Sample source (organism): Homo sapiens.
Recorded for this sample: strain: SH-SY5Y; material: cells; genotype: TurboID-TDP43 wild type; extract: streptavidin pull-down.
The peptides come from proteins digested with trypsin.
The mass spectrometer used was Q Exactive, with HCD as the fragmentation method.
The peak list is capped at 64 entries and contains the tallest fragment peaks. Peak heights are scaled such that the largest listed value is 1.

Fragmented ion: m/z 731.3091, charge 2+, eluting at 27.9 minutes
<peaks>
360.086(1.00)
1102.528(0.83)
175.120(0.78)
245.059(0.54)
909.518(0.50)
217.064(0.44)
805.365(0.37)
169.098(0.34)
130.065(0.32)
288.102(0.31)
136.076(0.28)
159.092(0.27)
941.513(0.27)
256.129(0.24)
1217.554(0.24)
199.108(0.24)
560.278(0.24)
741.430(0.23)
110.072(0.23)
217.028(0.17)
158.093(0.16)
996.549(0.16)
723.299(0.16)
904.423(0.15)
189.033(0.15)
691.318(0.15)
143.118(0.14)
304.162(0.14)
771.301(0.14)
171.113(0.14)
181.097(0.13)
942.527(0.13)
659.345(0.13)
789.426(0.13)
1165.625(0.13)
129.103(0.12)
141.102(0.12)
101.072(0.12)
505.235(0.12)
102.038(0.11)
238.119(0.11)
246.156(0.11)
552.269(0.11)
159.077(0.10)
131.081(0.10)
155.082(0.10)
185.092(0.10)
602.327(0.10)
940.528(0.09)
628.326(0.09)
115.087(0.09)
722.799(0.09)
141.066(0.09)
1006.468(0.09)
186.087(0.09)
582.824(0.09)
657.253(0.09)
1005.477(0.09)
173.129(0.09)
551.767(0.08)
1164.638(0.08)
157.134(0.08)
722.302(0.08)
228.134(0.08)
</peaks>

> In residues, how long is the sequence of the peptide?
12 amino acid residues.

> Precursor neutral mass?
1460.604 Da, calculated as (m/z − 1.00728) × 2.

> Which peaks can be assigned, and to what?
y(1) 175.120, y(2) 304.162, y(4) 505.235, y(5) 691.318, y(6) 805.365, y(7) 904.423, y(8) 1005.477, y(9) 1102.528, y(9)++ 551.767, y(10) 1217.554, b(2) 245.059, b(3) 360.086, b(6) 657.253, b(7) 771.301, y(1)-NH3 158.093, a(2) 217.064, parent-H2O++ 722.302, parent-NH3++ 722.799, PT-CO internal 171.113, PT-H2O internal 181.097, PT internal 199.108, imm W 159.092, y(9)++ isotope 552.269, parent-NH3++ isotope 723.299

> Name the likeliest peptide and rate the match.
M[+15.9949]D[-18.0106]DPTVNWSNER
Match probability: 90%

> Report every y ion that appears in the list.
y1, y2, y4, y5, y6, y7, y8, y9 and y10.

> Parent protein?
Eukaryotic peptide chain release factor GTP-binding subunit ERF3A (GSPT1, P15170), residues 222 to 233.

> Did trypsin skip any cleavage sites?
Missed sites: 0.